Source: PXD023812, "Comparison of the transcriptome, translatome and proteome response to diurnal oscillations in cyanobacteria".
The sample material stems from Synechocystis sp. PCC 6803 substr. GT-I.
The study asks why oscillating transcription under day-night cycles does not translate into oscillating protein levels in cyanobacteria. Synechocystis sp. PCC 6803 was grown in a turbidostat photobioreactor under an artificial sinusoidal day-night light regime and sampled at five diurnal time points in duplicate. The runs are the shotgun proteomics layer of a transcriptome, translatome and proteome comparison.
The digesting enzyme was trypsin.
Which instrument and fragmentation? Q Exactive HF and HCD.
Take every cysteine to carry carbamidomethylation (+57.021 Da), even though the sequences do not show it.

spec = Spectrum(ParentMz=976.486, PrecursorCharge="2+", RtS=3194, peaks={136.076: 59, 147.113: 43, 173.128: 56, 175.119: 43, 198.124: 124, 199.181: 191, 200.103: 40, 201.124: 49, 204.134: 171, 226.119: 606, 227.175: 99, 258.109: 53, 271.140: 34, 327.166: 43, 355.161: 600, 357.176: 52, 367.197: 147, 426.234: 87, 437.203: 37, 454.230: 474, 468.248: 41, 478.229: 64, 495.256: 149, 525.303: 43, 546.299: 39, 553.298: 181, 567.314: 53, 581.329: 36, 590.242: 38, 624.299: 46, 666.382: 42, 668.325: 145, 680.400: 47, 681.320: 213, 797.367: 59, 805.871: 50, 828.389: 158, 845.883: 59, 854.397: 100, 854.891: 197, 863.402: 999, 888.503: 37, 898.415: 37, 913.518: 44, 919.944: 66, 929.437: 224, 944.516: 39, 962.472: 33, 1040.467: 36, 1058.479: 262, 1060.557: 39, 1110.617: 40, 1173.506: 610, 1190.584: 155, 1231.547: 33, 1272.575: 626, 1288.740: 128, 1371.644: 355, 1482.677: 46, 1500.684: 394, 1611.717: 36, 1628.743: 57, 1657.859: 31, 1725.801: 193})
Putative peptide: ILPQEVVDETFGEQYGK (near certain, 99%)
Modifications: none | Calculated monoisotopic mass: 1950.9575 Da | Matched intensity: 86% | Bond coverage: 16 of 16 | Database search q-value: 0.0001 | Protein: Chloroplast import-associated channel IAP75 (IAP75, P73472) | Residues: 352-368 | Order not fixed by the main ion series: none
Explained peaks: 147.11 -> y1, 204.13 -> y2, 367.20 -> y3, 495.26 -> y4, 624.30 -> y5, 681.32 -> y6, 828.39 -> y7, 929.44 -> y8, 1058.48 -> y9, 1173.51 -> y10, 1272.58 -> y11, 1371.64 -> y12, 1500.68 -> y13, 1628.74 -> y14, 1725.80 -> y15, 863.40 -> y15(2+), 919.94 -> y16(2+), 227.18 -> b2, 581.33 -> b5, 680.40 -> b6, 478.23 -> y4-NH3, 1040.47 -> y9-H2O, 1482.68 -> y13-H2O, 1611.72 -> y14-NH3, 805.87 -> y14-H2O(2+), 854.40 -> y15-H2O(2+), 854.89 -> y15-NH3(2+), 199.18 -> a2, 198.12 -> internal-PQ-CO, 226.12 -> internal-PQ, 258.11 -> internal-QE, 355.16 -> internal-PQE, 357.18 -> internal-QEV, 454.23 -> internal-PQEV, 468.25 -> internal-LPQE, 553.30 -> internal-PQEVV, 668.33 -> internal-PQEVVD, 136.08 -> imm Y